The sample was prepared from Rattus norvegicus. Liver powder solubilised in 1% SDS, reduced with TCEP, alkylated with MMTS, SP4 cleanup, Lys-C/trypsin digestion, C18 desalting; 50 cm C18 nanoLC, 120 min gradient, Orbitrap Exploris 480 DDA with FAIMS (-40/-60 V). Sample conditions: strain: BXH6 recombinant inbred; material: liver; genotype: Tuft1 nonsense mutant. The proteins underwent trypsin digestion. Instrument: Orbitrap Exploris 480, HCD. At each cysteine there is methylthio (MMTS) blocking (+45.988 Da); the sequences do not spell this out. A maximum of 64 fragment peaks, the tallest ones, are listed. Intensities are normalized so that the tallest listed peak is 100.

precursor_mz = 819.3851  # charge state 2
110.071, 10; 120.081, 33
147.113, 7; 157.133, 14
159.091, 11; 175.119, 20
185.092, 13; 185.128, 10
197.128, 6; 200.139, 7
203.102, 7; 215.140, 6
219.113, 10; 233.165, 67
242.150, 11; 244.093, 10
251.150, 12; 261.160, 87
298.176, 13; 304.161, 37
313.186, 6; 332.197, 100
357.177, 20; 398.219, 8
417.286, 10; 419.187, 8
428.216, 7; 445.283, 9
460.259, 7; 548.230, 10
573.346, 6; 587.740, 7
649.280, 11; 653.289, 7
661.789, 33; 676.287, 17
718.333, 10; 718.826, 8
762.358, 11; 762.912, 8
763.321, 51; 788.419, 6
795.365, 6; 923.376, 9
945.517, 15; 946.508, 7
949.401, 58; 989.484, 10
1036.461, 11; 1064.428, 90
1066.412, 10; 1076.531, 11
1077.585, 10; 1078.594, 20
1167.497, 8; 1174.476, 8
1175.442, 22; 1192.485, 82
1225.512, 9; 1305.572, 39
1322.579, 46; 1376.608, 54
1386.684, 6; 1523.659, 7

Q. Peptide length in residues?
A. 15 residues.

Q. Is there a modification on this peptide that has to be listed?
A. No modification to report.

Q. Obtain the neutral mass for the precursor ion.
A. Evaluating 2 × (m/z − 1.00728) gives 1636.756 Da.

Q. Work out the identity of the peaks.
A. {"175.119": "y1", "304.161": "y2", "762.358": "y6", "1225.512": "y11", "1322.579": "y12", "661.789": "y12 2+", "718.333": "y13 2+", "203.102": "b2", "649.280": "b6", "989.484": "b10", "1076.531": "b11", "185.092": "b2-H2O", "298.176": "b3-H2O"}

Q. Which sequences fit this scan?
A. TTLPCSGLGISEEER
ID confidence: almost certain, 98%
Apparently also in the isolation window: IFALQDWSQEDER (2+, m/z 818.88): b2 261.160, b3 332.197, y3 419.187, b4 445.283, y4 548.230, y5 676.287, y6 763.321, y7 949.401, y8 1064.428, y9 1192.485, y10 1305.572, y11 1376.608